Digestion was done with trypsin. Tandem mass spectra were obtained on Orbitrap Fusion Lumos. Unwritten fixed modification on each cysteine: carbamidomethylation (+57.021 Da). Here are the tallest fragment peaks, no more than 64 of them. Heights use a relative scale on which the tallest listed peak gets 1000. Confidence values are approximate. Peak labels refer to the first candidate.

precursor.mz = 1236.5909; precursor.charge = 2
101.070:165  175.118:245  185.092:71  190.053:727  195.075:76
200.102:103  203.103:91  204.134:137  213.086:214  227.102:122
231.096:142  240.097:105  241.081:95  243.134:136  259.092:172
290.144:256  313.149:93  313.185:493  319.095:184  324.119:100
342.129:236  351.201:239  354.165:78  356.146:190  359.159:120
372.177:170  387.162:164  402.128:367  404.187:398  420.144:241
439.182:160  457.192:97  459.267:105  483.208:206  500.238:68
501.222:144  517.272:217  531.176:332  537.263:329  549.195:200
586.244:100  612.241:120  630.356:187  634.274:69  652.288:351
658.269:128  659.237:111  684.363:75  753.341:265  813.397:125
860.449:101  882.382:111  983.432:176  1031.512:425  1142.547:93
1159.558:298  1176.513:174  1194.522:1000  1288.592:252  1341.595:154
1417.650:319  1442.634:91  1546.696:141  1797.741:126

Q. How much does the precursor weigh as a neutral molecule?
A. Taking the proton mass 1.00728 off the m/z and then multiplying by 2 gives 2471.167 Da.

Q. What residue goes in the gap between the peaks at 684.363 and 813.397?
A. The residue matching the gap of 129.034 is glutamate (E), residue mass 129.043.

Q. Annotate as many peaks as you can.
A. 313.185 (b3+) | 1031.512 (y9+) | 404.187 (y3+) | 1417.650 (y12+) | 1159.558 (y10+) | 290.144 (y2+) | 1288.592 (y11+) | 175.118 (y1+) | 517.272 (y4+) | 630.356 (y5+) | 372.177 (int. LEE) | 101.070 (immonium Q) | 387.162 (y3-NH3+) | 1546.696 (y13+) | 813.397 (b7+) | 860.449 (y7+) | 1142.547 (y10-NH3+) | 354.165 (int. LEE-H2O) | 684.363 (b6+) | 500.238 (y4-NH3+)

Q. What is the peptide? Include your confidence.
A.
* IAQLEEELEEEQGNTELINDR [firm, 99%]

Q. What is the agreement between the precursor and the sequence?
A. By calculation the m/z is 1236.5905, which means an error of +0.4 ppm.

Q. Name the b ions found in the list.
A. b3, b6 and b7.